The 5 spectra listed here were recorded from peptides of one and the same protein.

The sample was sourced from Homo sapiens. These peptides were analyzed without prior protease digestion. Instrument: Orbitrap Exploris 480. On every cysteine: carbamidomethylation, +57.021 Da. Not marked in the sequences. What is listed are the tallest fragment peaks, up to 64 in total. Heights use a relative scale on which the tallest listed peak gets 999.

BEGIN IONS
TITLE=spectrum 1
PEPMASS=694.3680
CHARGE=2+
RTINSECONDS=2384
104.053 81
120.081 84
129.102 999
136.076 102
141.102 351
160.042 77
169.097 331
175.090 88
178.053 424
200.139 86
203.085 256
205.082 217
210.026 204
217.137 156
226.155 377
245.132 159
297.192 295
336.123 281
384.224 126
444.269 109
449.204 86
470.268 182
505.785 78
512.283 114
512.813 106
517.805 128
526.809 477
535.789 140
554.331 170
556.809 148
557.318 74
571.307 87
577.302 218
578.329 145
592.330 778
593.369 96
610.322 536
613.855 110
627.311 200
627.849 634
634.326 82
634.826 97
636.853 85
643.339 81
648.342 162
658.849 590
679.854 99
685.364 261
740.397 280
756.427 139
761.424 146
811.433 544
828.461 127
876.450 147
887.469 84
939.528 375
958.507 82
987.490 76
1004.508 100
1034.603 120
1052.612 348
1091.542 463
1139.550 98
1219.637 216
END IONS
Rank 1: APKSQDLAKIMAD
Posterior probability: 0.99
Identified fragments: 104.053 imm M, 141.102 a2, 169.097 b2, 175.090 internal-MA-CO, 200.139 internal-AK, 203.085 internal-MA, 205.082 y2, 217.137 internal-IM-CO, 226.155 internal-PK, 245.132 internal-IM, 297.192 b3, 336.123 y3, 384.224 b4, 449.204 y4, 470.268 b9++, 512.283 b5, 517.805 b10-H2O++, 526.809 b10++, 577.302 y5, 592.330 b11++, 610.322 y11++, 627.311 b6, 627.849 b12++, 648.342 y6, 658.849 y12++, 685.364 prec-H2O++, 740.397 b7, 761.424 y7, 811.433 b8, 876.450 y8, 939.528 b9, 987.490 y9-NH3, 1004.508 y9, 1034.603 b10-H2O, 1052.612 b10, 1091.542 y10, 1219.637 y11

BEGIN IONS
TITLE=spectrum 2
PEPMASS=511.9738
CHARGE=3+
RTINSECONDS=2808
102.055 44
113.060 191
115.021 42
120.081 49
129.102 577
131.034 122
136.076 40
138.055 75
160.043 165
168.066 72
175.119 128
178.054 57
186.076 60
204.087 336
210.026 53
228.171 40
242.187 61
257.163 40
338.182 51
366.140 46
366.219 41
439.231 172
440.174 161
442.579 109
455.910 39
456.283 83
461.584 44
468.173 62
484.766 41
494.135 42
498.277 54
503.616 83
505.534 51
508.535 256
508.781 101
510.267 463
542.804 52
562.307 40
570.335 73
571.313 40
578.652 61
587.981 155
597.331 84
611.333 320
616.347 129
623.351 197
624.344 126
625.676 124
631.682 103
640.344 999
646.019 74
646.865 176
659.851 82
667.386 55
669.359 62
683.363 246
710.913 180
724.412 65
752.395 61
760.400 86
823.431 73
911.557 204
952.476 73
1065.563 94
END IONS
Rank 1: IKVKLEAEIATYR
Posterior probability: 0.99
Identified fragments: 102.055 imm E, 136.076 imm Y, 175.119 y1, 242.187 b2, 338.182 y2, 439.231 y3, 456.283 b8++, 510.267 y4, 597.331 y10++, 623.351 y5, 646.865 y11++, 710.913 y12++, 752.395 y6, 823.431 y7, 911.557 b8, 952.476 y8, 1065.563 y9

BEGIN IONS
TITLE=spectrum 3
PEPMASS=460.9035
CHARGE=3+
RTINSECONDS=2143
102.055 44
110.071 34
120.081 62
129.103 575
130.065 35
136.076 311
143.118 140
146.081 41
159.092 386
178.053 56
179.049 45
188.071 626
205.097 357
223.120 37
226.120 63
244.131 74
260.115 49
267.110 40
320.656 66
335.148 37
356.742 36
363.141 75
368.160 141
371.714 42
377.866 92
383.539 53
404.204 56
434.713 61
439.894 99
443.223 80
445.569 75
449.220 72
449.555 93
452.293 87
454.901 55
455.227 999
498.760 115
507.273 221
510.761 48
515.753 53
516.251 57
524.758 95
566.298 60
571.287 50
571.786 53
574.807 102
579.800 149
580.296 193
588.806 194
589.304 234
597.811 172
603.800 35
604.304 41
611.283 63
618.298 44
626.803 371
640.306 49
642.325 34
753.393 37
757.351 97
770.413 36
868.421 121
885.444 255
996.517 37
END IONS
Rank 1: KNREELDKYW
Posterior probability: 0.99
Identified fragments: 102.055 imm E, 136.076 imm Y, 159.092 imm W, 205.097 y1, 226.120 b2-NH3, 244.131 internal-DK, 320.656 b5-NH3++, 368.160 y2, 434.713 b7-NH3++, 443.223 b7++, 454.901 prec-H2O+++, 455.227 prec-NH3+++, 498.760 b8-NH3++, 507.273 b8++, 579.800 b9-H2O++, 580.296 b9-NH3++, 588.806 b9++, 589.304 b9++ iso1, 611.283 y4, 626.803 y9++, 640.306 b5-NH3, 753.393 b6-NH3, 770.413 b6, 868.421 b7-NH3, 885.444 b7, 996.517 b8-NH3

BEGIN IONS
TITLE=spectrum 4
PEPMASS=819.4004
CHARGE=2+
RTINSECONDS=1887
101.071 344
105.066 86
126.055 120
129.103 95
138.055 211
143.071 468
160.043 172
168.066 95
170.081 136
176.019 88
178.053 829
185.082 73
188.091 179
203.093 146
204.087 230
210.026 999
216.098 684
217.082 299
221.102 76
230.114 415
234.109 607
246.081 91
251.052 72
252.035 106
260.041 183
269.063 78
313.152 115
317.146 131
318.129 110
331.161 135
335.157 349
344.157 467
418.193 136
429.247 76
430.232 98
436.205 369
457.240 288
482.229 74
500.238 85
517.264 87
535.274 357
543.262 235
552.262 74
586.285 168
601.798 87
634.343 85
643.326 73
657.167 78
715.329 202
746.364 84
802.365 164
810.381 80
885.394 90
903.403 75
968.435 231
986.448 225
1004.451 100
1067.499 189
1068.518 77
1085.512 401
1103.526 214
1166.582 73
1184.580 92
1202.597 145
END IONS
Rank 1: SQQIEESTTVVTTQS
Posterior probability: 0.99
Identified fragments: 101.071 imm Q, 216.098 b2, 217.082 y2-NH3, 230.114 internal-TQ, 234.109 y2, 313.152 internal-TTQ-H2O, 317.146 y3-H2O, 318.129 y3-NH3, 331.161 internal-TTQ, 335.157 y3, 344.157 b3, 418.193 y4-H2O, 429.247 a4, 430.232 internal-VTTQ, 436.205 y4, 457.240 b4, 500.238 internal-QIEE, 517.264 y5-H2O, 535.274 y5, 586.285 b5, 634.343 y6, 715.329 b6, 802.365 b7, 885.394 b8-H2O, 903.403 b8, 986.448 b9-H2O, 1004.451 b9, 1085.512 b10-H2O, 1103.526 b10, 1184.580 b11-H2O, 1202.597 b11

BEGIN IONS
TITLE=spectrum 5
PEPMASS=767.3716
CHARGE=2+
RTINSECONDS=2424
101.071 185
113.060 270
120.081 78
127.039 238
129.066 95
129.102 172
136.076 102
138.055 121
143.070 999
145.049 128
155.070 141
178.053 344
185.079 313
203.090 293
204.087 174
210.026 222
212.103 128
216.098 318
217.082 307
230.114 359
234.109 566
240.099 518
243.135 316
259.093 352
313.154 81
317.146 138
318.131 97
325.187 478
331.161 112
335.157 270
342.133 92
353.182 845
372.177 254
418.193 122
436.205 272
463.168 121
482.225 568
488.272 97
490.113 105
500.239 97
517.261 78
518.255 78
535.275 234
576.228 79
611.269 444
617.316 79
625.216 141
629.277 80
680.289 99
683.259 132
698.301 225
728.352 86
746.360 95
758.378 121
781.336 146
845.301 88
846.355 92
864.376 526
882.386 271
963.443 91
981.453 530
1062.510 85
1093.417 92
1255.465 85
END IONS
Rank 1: [Gln->pyro-Glu]-QQIEESTTVVTTQS
Posterior probability: 0.99
Identified fragments: 101.071 imm Q, 212.103 a2, 216.098 y2-H2O, 217.082 y2-NH3, 230.114 internal-TQ, 234.109 y2, 240.099 b2, 243.135 internal-IE, 259.093 internal-EE, 317.146 y3-H2O, 318.131 y3-NH3, 325.187 a3, 331.161 internal-TTQ, 335.157 y3, 353.182 b3, 372.177 internal-IEE, 418.193 y4-H2O, 436.205 y4, 482.225 b4, 500.239 internal-QIEE, 517.261 y5-H2O, 535.275 y5, 611.269 b5, 617.316 y6-NH3, 680.289 b6-H2O, 698.301 b6, 781.336 b7-H2O, 882.386 b8-H2O, 981.453 b9-H2O

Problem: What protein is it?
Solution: Keratin, type I cytoskeletal 18 (KRT18, P05783).

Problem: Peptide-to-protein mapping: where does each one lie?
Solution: APKSQDLAKIMAD (239-251), KNREELDKYW (262-271), SQQIEESTTVVTTQS (272-286), QQIEESTTVVTTQS (273-286), IKVKLEAEIATYR (369-381).

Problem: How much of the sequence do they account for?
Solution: The peptides cover 51 of the 430 residues, i.e. 12%.